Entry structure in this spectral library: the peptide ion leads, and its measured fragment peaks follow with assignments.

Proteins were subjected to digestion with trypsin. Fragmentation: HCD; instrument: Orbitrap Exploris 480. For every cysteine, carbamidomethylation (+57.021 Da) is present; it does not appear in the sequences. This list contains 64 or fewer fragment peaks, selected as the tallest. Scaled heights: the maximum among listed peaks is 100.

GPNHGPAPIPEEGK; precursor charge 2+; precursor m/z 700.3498
BEGIN PEAKS
(110.071) 8 imm. H
(127.086) 5 a(2)
(129.102) 13 y(1)-H2O
(130.086) 4 y(1)-NH3
(147.112) 9 y(1)
(155.081) 3 b(2)
(186.123) 4 y(2)-H2O
(195.087) 4 int HG
(204.134) 29 y(2)
(227.102) 6 int PE
(229.129) 10
(251.113) 2 b(3)-H2O
(252.107) 2 int NH
(269.123) 2 b(3)
(315.165) 10 y(3)-H2O
(333.176) 17 y(3)
(356.144) 10 int PEE
(364.677) 3 b(8)^2
(378.187) 19 a(4)
(379.186) 2
(406.182) 20 b(4)
(407.176) 2
(413.162) 4 int PEEG
(431.175) 2
(435.208) 4 a(5)
(445.195) 2 b(5)-H2O
(446.177) 5 b(5)-NH3
(462.218) 5 y(4)
(463.204) 24 b(5)
(523.249) 2
(541.260) 9 y(5)-H2O
(559.270) 100 y(5)
(559.355) 2
(566.291) 23 y(11)^2
(573.312) 3
(603.296) 2 a(7)
(606.287) 4
(614.268) 2 b(7)-NH3
(623.312) 5 y(12)^2
(631.293) 17 b(7)
(667.840) 2
(671.840) 3 y(13)^2
(672.346) 4 y(13)^2 M+1
(682.832) 5
(691.347) 12 precursor-H2O^2
(691.840) 23 precursor-NH3^2
(728.347) 3 b(8)
(769.407) 21 y(7)
(791.390) 2
(806.390) 2
(813.434) 15 a(9)
(823.420) 3 b(9)-H2O
(824.404) 10 b(9)-NH3
(840.446) 2 y(8)
(841.429) 76 b(9)
(937.496) 30 y(9)
(994.518) 44 y(10)
(1067.524) 12 b(11)
(1131.577) 8 y(11)
(1168.576) 2 a(12)
(1196.568) 15 b(12)
(1245.619) 4 y(12)
(1253.589) 5 b(13)
(1271.603) 3
END PEAKS
Probability correct: 0.99

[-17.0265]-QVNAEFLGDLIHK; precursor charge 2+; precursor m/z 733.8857
BEGIN PEAKS
(101.071) 6 imm. Q
(102.055) 6 imm. E
(110.071) 9 imm. H
(120.081) 13 imm. F
(129.102) 21 y(1)-H2O
(130.086) 8 y(1)-NH3
(136.075) 16
(143.118) 5 int LG-CO
(147.113) 22 y(1)
(170.092) 5
(171.113) 6 int LG
(183.113) 10 a(2)
(183.148) 12
(186.087) 9 int NA
(198.087) 9
(201.087) 15 int AE
(211.107) 9 b(2)
(211.145) 5
(226.118) 22
(242.149) 7
(266.160) 12 y(2)-H2O
(284.171) 44 y(2)
(298.103) 7
(315.129) 13 int NAE
(325.150) 100 b(3)
(327.165) 5
(355.161) 39
(368.192) 14 a(4)
(396.187) 70 b(4)
(397.256) 9 y(3)
(456.210) 7
(457.203) 6
(469.247) 9
(501.785) 14
(508.200) 15 b(5)-NH3
(510.342) 11 y(4)
(525.229) 57 b(5)
(536.287) 10
(570.292) 5
(571.811) 5 y(10)^2
(625.367) 7 y(5)
(628.834) 5 y(11)^2
(664.379) 6 y(6)-H2O
(672.299) 19 b(6)
(682.388) 74 y(6)
(705.367) 5
(715.348) 28
(725.374) 6 precursor-NH3^2
(767.360) 5
(777.445) 6
(785.376) 7 b(7)
(792.430) 8
(795.471) 57 y(7)
(879.455) 6
(924.531) 5 y(8)-H2O
(942.539) 84 y(8)
(977.496) 13
(1002.564) 17
(1024.499) 6
(1053.574) 10 y(9)-H2O
(1071.582) 37 y(9)
(1085.546) 6
(1125.566) 5
(1142.621) 9 y(10)
END PEAKS
Probability correct: 0.99

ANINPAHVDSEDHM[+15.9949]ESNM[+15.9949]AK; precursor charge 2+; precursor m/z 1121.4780
BEGIN PEAKS
(121.055) 5
(121.111) 4
(124.611) 6
(124.666) 5
(186.087) 7 b(2)
(299.170) 4 b(3)
(413.213) 4 b(4)
(479.227) 2 y(4)
(564.275) 2 b(6)-NH3
(566.259) 4 y(5)
(581.302) 3 b(6)
(690.367) 4 a(7)
(695.305) 2 y(6)
(718.361) 8 b(7)
(789.436) 2 a(8)
(799.328) 2 y(14)-CH4SO^2
(817.429) 9 b(8)
(831.323) 3 y(14)^2
(842.339) 2 y(7)
(851.371) 4
(883.374) 13 y(16)-CH4SO^2
(906.370) 2 y(16)-H2O^2
(915.377) 22 y(16)^2
(932.457) 7 b(9)
(939.382) 2 b(17)^2
(940.396) 4 y(17)-CH4SO^2
(972.394) 5 y(17)^2
(979.395) 7 y(8)
(980.905) 3
(1012.908) 4 b(18)^2
(1016.424) 3
(1028.939) 2 y(18)^2
(1029.427) 2
(1048.445) 6
(1057.476) 22
(1059.432) 2
(1071.965) 2
(1072.449) 2
(1080.482) 10
(1080.968) 17
(1081.453) 8
(1081.935) 2
(1089.225) 2
(1089.483) 100 precursor-CH4SO^2
(1090.434) 13
(1094.424) 2 y(9)
(1103.961) 2
(1112.477) 15 precursor-H2O^2
(1113.454) 8
(1148.534) 2 b(11)
(1246.504) 3 y(11)-CH4SO
(1263.558) 9 b(12)
(1310.493) 4 y(11)
(1361.525) 4 y(12)-CH4SO
(1400.622) 2 b(13)
(1425.524) 6 y(12)
(1460.595) 3 y(13)-CH4SO
(1524.593) 4 y(13)
(1597.658) 3 y(14)-CH4SO
(1661.661) 4 y(14)
(1662.639) 2
(1676.699) 2 b(15)
(1765.733) 3 y(16)-CH4SO
(1829.738) 3 y(16)
END PEAKS
Probability correct: 0.99

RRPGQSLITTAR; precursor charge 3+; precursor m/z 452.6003
BEGIN PEAKS
(101.071) 13 imm. Q
(102.055) 15
(110.071) 14
(120.081) 12
(129.102) 67
(136.075) 31
(147.113) 14
(157.108) 19 b(2)^2
(158.092) 22 y(1)-NH3
(175.119) 86 y(1)
(185.164) 75
(201.122) 16 int SL
(213.159) 16
(229.127) 15 y(2)-NH3
(234.145) 15 b(4)^2
(240.097) 19
(284.176) 13
(303.214) 20
(319.180) 14
(324.171) 19
(327.692) 16
(341.691) 18 b(6)^2
(347.204) 16 y(3)
(384.236) 17
(398.234) 20 b(7)^2
(401.186) 23
(437.924) 75
(442.596) 15
(445.221) 23
(446.600) 40 precursor-H2O^3
(446.927) 88 precursor-NH3^3
(448.251) 100 y(4)
(454.778) 22 b(8)^2
(483.290) 12
(496.291) 14 b(9)-H2O^2
(500.247) 16
(500.738) 35
(505.297) 21 b(9)^2
(509.250) 14
(531.325) 19
(533.814) 19
(541.823) 24
(546.819) 27 b(10)-H2O^2
(555.825) 46 b(10)^2
(561.333) 90 y(5)
(564.765) 72
(569.327) 13
(573.772) 32
(577.344) 25
(578.322) 20 b(5)-NH3
(591.336) 42 b(11)^2
(600.346) 33 y(11)^2
(622.798) 12
(623.310) 25
(646.352) 18
(647.336) 12
(648.872) 97
(665.350) 27 b(6)-NH3
(674.412) 26 y(6)
(761.443) 22 y(7)
(778.430) 27 b(7)-NH3
(801.367) 15
(889.432) 50
(1043.588) 13 y(10)
END PEAKS
Probability correct: 0.90
Next best: RRPGQSILTTAR	0.10

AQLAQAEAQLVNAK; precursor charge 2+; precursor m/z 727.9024
BEGIN PEAKS
(101.071) 8 imm. Q
(110.071) 2
(120.081) 3
(129.102) 10 y(1)-H2O
(130.086) 3 y(1)-NH3
(136.075) 6
(147.113) 9 y(1)
(157.133) 2 int LA-CO
(159.092) 3
(166.050) 3
(172.108) 4 a(2)
(175.118) 3
(183.076) 18 b(2)-NH3
(185.128) 6 int LA
(185.164) 4 int LV-CO
(200.103) 100 b(2)
(213.159) 3 int LV
(218.150) 7 y(2)
(242.149) 2 int QL
(249.123) 2
(271.140) 4 int AQA
(296.160) 4 b(3)-NH3
(313.187) 48 b(3)
(332.192) 20 y(3)
(341.181) 4
(367.198) 5 b(4)-NH3
(384.224) 15 b(4)
(400.181) 4 int AQAE
(401.253) 2
(424.216) 3
(431.261) 12 y(4)
(495.256) 6 b(5)-NH3
(512.286) 4 b(5)
(513.269) 4
(527.287) 6 y(10)-H2O^2
(536.299) 3
(544.346) 12 y(5)
(583.320) 4 b(6)
(624.295) 4
(656.689) 3
(664.368) 2
(672.405) 8 y(6)
(683.377) 3 y(13)-H2O^2
(709.366) 2
(710.381) 5
(712.365) 4 b(7)
(719.345) 3
(743.441) 19 y(7)
(811.432) 3
(872.481) 27 y(8)
(925.488) 3
(943.520) 46 y(9)
(946.482) 3
(984.535) 3
(1024.525) 3
(1053.548) 6
(1054.551) 15 y(10)-NH3
(1071.578) 34 y(10)
(1079.502) 3
(1125.585) 4 y(11)-NH3
(1142.614) 45 y(11)
(1238.667) 3 y(12)-NH3
(1239.650) 2
(1255.699) 24 y(12)
END PEAKS
Probability correct: 0.99

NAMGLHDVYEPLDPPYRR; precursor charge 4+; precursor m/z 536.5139
BEGIN PEAKS
(101.071) 3
(102.055) 8 imm. E
(104.053) 6 imm. M
(110.071) 6 imm. H
(120.081) 6
(129.102) 8
(136.076) 15 imm. Y
(141.066) 4
(145.097) 8
(147.112) 6
(158.092) 13 a(2)
(169.134) 5
(173.092) 10
(173.128) 7
(175.119) 9 y(1)
(183.113) 11
(183.148) 6
(185.165) 3
(186.087) 5 b(2)
(197.129) 4
(200.139) 5
(201.086) 3
(201.123) 43
(211.107) 7
(229.118) 13
(260.196) 6
(278.112) 6
(280.129) 6
(288.202) 6
(294.182) 4
(296.172) 3 y(4)^2
(298.140) 14
(316.150) 9
(322.174) 23
(326.170) 9 int PLD
(344.698) 83 y(5)^2
(357.239) 3
(365.217) 4
(383.230) 4
(391.198) 4
(393.212) 4
(411.220) 4
(417.242) 3
(465.570) 3
(466.304) 3
(507.280) 12 y(8)^2
(520.278) 4 int PLDPP
(546.288) 3
(552.944) 4 y(13)^3
(603.313) 5
(609.645) 3 y(15)^3
(609.980) 4 y(15)^3 M+1
(643.340) 100
(653.329) 7 y(10)^2
(688.389) 10 y(5)
(713.471) 5
(756.430) 6
(760.378) 4 y(12)^2
(843.455) 46
(845.445) 5
(863.430) 5
(877.453) 4
(969.454) 3
(991.562) 4
END PEAKS
Probability correct: 0.99